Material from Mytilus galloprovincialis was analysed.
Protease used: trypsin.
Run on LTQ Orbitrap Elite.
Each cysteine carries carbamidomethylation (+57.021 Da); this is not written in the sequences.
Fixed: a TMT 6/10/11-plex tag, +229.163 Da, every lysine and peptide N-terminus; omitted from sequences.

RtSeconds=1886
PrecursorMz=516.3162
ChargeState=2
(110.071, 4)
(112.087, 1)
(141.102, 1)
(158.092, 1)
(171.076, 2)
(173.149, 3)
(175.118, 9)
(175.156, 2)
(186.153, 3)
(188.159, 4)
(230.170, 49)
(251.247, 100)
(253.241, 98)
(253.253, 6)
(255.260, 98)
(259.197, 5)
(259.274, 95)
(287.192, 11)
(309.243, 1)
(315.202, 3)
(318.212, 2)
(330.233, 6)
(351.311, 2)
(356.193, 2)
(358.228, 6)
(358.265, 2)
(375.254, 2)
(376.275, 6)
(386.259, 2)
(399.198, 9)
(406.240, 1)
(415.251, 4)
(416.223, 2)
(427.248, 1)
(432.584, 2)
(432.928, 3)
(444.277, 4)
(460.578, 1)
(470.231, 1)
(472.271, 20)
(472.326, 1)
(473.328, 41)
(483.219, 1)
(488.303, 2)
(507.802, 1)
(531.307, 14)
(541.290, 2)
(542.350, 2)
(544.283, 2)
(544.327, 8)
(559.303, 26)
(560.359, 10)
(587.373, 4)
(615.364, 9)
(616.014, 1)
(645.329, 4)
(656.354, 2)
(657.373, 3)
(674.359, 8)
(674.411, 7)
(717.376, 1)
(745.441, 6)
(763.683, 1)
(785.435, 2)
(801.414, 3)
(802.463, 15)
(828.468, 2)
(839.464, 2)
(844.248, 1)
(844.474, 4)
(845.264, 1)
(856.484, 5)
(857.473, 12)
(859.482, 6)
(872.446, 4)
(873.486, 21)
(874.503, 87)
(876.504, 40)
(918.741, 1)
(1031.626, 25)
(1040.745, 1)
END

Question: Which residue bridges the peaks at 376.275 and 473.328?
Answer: The observed gap, 97.053, agrees with the residue mass of proline (P), 97.053.

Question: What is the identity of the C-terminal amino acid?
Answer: The residue is lysine (K).

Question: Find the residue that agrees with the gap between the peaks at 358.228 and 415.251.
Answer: A difference of 57.023 is observed; it matches glycine (G), residue mass 57.021.

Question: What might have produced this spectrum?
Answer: GAGGSPK
ID confidence: 99%

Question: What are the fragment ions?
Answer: [(230.170, "intact tag"), (259.197, "a1"), (287.192, "b1"), (330.233, "a2"), (358.228, "b2"), (358.265, "y1-H2O"), (376.275, "y1"), (415.251, "b3"), (444.277, "a4"), (472.271, "b4"), (473.328, "y2"), (507.802, "parent-NH3^2"), (531.307, "a5"), (541.290, "b5-H2O"), (542.350, "y3-H2O"), (559.303, "b5"), (560.359, "y3"), (656.354, "b6"), (657.373, "y5-NH3"), (745.441, "y6"), (1031.626, "parent")]